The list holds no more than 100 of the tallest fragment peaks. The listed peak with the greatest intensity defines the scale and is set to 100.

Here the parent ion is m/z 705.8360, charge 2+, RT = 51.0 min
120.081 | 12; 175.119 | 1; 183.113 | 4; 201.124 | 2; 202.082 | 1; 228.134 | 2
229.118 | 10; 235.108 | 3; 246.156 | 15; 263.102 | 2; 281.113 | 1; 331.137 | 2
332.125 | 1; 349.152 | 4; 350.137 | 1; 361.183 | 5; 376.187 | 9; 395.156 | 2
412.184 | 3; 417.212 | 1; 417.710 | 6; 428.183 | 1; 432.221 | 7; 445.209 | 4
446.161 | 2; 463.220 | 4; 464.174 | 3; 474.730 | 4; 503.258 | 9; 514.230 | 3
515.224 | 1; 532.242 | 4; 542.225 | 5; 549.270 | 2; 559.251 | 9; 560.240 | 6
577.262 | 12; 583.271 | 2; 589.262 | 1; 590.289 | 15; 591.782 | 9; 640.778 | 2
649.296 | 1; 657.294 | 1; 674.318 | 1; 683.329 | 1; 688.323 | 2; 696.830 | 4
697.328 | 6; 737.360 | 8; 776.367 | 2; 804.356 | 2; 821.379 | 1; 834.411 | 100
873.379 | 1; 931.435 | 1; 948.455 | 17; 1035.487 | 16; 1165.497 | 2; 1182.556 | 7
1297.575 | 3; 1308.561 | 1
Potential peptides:
* IN(deam)FSNPFSAADAR - confident, 99%
PTMs: deamidation on N2 | Calculated monoisotopic mass: 1409.6575 Da | Error: -0.1 ppm | Explained intensity: 88% | Protein: Calcipressin-1 (RCAN1, P53805) | Measured neutral mass: 1409.657 Da | Residues whose order the peaks leave open: none
Assignments: 834.411 (y8) | 948.455 (y9) | 1035.487 (y10) | 246.156 (y2) | 590.289 (y6) | 577.262 (b5) | 120.081 (Imm-F) | 229.118 (b2) | 559.251 (b5-H2O) | 503.258 (y5) | 376.187 (b3) | 591.782 (y11++) | 737.360 (y7) | 1182.556 (y11) | 432.221 (y4) | 697.328 (prec-NH3++) | 560.240 (b5-NH3) | 417.710 (y8++) | 361.183 (y3) | 474.730 (y9++) | 463.220 (b4) | 445.209 (b4-H2O) | 696.830 (prec-H2O++) | 349.152 (internal FSN) | 235.108 (internal FS) | 1297.575 (y12) | 804.356 (b7-NH3) | 549.270 (a5) | 263.102 (internal N(deam)F) | 201.124 (a2) | 583.271 (y11-NH3++) | 640.778 (y12-NH3++) | 657.294 (b6-NH3) | 175.119 (y1) | 589.262 (internal PFSAAD) | 350.137 (internal N(deam)FS) | 649.296 (y12++) | 821.379 (b7) | 674.318 (b6) | 332.125 (internal N(deam)FS-H2O) | 931.435 (y9-NH3) | 202.082 (internal SN)

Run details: Derived from Homo sapiens. Protease: trypsin. The data were collected using HCD fragmentation.